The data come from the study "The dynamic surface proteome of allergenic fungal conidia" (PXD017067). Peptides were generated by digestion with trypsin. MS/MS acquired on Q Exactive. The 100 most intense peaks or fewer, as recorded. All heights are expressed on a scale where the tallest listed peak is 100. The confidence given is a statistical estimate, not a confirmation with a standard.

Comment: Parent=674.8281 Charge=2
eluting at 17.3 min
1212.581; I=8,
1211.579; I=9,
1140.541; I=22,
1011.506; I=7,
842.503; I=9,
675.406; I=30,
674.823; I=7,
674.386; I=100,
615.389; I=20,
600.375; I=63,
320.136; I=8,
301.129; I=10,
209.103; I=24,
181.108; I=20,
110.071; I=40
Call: HAEEYLSSVTGR (confidence 90%)
Mods: none | Calculated mass: 1347.6419 Da | Precursor error: -0.2 ppm | Share of listed intensity explained: 38% | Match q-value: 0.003
Marked peaks:
110.071  imm H
181.108  a2
209.103  b2
320.136  b3-H2O
674.823  prec++
1011.506  y9
1140.541  y10
1211.579  y11
1212.581  y11 isotope